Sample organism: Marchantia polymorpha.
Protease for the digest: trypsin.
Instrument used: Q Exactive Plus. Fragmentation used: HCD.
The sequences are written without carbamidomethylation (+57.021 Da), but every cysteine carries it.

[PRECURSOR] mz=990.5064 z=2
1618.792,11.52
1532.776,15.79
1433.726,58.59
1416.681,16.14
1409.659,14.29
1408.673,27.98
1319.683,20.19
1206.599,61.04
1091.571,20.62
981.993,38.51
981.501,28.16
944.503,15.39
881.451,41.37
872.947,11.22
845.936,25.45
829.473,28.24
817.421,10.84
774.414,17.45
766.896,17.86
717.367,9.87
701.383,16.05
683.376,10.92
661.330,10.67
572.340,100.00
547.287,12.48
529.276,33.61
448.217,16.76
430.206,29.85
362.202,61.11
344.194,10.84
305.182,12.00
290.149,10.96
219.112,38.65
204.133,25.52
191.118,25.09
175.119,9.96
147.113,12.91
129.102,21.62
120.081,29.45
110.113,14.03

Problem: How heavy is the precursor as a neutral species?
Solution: First m/z − 1.00728, then × 2: 1978.998 Da.

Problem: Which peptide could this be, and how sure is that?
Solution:
1. AFAGTVNIDFDKEPIGTGK - confident

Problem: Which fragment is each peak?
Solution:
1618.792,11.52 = n/a
1532.776,15.79 = n/a
1433.726,58.59 = y13
1416.681,16.14 = n/a
1409.659,14.29 = n/a
1408.673,27.98 = b13
1319.683,20.19 = y12
1206.599,61.04 = y11
1091.571,20.62 = y10
981.993,38.51 = parent-17^2
981.501,28.16 = parent-18^2
944.503,15.39 = y9
881.451,41.37 = y17^2
872.947,11.22 = y17-17^2
845.936,25.45 = y16^2
829.473,28.24 = y8
817.421,10.84 = y15^2
774.414,17.45 = b8
766.896,17.86 = y14^2
717.367,9.87 = y13^2
701.383,16.05 = y7
683.376,10.92 = y7-18
661.330,10.67 = b7
572.340,100.00 = y6
547.287,12.48 = b6
529.276,33.61 = b6-18
448.217,16.76 = b5
430.206,29.85 = b5-18
362.202,61.11 = y4
344.194,10.84 = y4-18
305.182,12.00 = y3
290.149,10.96 = b3
219.112,38.65 = b2
204.133,25.52 = y2
191.118,25.09 = a2
175.119,9.96 = n/a
147.113,12.91 = y1
129.102,21.62 = y1-18
120.081,29.45 = imm(F)
110.113,14.03 = n/a

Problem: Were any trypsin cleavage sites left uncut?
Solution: No cut occurred after K12, so the count is 1.

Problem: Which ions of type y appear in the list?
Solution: y1, y2, y3, y4, y6, y7, y8, y9, y10, y11, y12, y13, y14, y15, y16 and y17.